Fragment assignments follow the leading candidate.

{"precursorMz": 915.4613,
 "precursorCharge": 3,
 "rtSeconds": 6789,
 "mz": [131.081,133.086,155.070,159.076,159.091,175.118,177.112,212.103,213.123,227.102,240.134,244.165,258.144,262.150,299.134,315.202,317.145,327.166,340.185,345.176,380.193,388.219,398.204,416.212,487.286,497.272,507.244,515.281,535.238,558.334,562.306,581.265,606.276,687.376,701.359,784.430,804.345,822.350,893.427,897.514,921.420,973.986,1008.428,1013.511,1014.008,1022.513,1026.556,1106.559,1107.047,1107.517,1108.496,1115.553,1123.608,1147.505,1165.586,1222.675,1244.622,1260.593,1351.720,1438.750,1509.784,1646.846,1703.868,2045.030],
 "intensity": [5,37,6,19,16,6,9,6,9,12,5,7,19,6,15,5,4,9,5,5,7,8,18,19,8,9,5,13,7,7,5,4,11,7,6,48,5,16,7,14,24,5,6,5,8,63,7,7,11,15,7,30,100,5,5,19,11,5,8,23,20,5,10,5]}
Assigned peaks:
175.118 → y1
558.334 → y5
687.376 → y6
784.430 → y7
897.514 → y8
1026.556 → y9
1123.608 → y10
562.306 → y10²⁺
1222.675 → y11
1351.720 → y12
1438.750 → y13
1509.784 → y14
1646.846 → y15
1703.868 → y16
973.986 → y18²⁺
1022.513 → y19²⁺
1115.553 → y20²⁺
159.076 → b2
258.144 → b3
345.176 → b4
416.212 → b5
515.281 → b6
701.359 → b7
1013.511 → y19-H2O²⁺
1014.008 → y19-NH3²⁺
1107.047 → y20-NH3²⁺
240.134 → b3-H2O
327.166 → b4-H2O
398.204 → b5-H2O
497.272 → b6-H2O
131.081 → a2
388.219 → a5
487.286 → a6
227.102 → int PE
340.185 → int PEL
535.238 → int PGWGH
606.276 → int PGWGHA
159.091 → imm W
Likeliest peptide: TGVSAVWPGWGHASEVPELPEQLAAR
Confidence: very strong
Other possibilities: nothing close
Modifications: none
Molecular formula: C124H186N34O37
Theoretical neutral mass: 2743.3718 Da
Error: -3.5 ppm
Bond coverage: 20 of 25
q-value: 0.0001
Protein match: Uncharacterized protein (AXG93_399s1250, A0A176WL04)
Protein positions: 117-142
Organism: Marchantia polymorpha
Precursor neutral mass: 2743.362 Da
Residues whose order the peaks leave open: T1-G2, G9-W10, Q22-A25

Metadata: Material from Marchantia polymorpha was analysed. Digestion of the proteins employed trypsin. The fragmentation method was HCD, and the measurements were made on Orbitrap Exploris 480.